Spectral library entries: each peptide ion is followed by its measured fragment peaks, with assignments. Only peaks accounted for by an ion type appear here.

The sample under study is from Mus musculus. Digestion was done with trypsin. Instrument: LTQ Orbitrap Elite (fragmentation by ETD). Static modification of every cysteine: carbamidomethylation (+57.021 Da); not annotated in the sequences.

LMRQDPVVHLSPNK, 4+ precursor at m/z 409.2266
	147.113(18) = y1
	245.137(24) = z2
	262.158(60) = c2
	418.259(59) = c3
	429.222(70) = z4
	445.240(13) = y4
	547.305(100) = c9^2
	603.841(53) = c10^2
	609.324(62) = z11^2
	687.374(76) = z12^2
	695.383(29) = y6
	695.885(44) = c12^2
	752.904(81) = c13^2
	753.404(87) = c13^2 iso1
	1089.579(20) = z10
	1090.588(62) = z10+H
	1206.684(10) = c10
	1218.650(26) = z11+H
	1374.748(27) = z12+H
	1390.770(9) = c12
	1391.774(9) = c12 iso1
Estimated probability: 99%

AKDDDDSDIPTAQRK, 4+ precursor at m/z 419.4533
	131.094(15) = z1
	217.166(39) = c2
	243.650(16) = z4^2
	287.195(90) = z2
	294.172(13) = z5^2
	332.192(56) = c3
	399.242(36) = z7^2
	415.255(48) = z3
	447.219(64) = c4
	456.756(17) = z8^2
	486.292(22) = z4
	500.270(46) = z9^2
	529.916(21) = z14^3
	562.246(71) = c5
	595.762(29) = c11^2
	615.296(63) = z11^2
	631.280(52) = c12^2
	672.808(45) = z12^2
	677.273(38) = c6
	695.309(100) = c13^2
	730.323(29) = z13^2
	730.822(34) = z13^2 iso1
	764.305(18) = c7
	773.361(39) = c14^2
	879.331(31) = c8
	1000.540(12) = z9+H
	1115.567(26) = z10+H
	1190.523(17) = c11
	1230.592(19) = z11+H
Estimated probability: 99%

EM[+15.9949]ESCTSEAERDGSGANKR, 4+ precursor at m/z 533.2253
	159.101(59) = z1
	287.196(27) = z2
	394.692(43) = z8^2
	423.156(61) = c3
	472.280(29) = z4
	472.742(40) = z9^2
	510.188(44) = c4
	637.308(100) = z12^2
	801.799(34) = c14^2
	854.885(38) = z16^2
	855.382(72) = z16^2 iso1
	858.300(79) = c7
	986.903(79) = c18^2
	1274.605(41) = z12+H
	1343.517(40) = c11
Estimated probability: 99%